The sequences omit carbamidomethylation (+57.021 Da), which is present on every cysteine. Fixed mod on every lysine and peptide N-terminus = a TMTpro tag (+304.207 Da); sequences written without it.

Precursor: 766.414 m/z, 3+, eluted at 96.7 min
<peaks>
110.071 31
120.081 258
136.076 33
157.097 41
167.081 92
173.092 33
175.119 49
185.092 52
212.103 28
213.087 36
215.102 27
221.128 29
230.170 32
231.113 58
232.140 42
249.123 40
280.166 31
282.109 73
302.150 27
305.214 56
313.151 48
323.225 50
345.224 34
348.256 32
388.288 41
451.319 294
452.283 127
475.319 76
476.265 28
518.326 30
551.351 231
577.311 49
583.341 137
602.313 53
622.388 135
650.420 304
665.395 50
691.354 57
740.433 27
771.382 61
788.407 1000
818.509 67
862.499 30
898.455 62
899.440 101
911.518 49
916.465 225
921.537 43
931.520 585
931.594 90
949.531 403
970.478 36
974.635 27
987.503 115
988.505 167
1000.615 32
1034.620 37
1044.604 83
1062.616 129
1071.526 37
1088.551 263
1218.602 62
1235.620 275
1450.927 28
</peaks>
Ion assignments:
175.119,y1
232.140,y2
345.224,y3
476.265,y4
577.311,y5
691.354,y6
788.407,y7
916.465,y8
987.503,y9
1088.551,y10
1235.620,y11
452.283,b1
551.351,b2
650.420,b3
862.499,b5
949.531,b6
1062.616,b7
771.382,y7-NH3
898.455,y8-H2O
899.440,y8-NH3
970.478,y9-NH3
1071.526,y10-NH3
1218.602,y11-NH3
931.520,b6-H2O
1044.604,b7-H2O
921.537,a6
1034.620,a7
157.097,internal PS-CO
167.081,internal PS-H2O
173.092,internal TA
185.092,internal PS
212.103,internal PN
213.087,internal DP
215.102,internal VD
221.128,internal FT-CO
231.113,internal FT-H2O
249.123,internal FT
313.151,internal PNT
120.081,imm F
305.214,cleaved tag
Top hit: FVVDPSIFTAQPNTMLGR (99%)
Elemental formula: C98[13C]7H166N24[15N]2O29S | Theoretical neutral mass: 2296.2210 Da | Cleavages seen: 16 of 17 | Stretches of unproven order: D4-P5

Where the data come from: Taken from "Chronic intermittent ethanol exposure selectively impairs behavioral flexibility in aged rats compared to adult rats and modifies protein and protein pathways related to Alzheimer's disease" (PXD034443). The specimen is from Rattus norvegicus. Conditions of this sample: material: hippocampus; time: aged (70 weeks old at start); tmt mix: ethanol gavage and water gavage rats; fraction: 18. The digestion used trypsin. What were the spectra measured on? Q Exactive HF.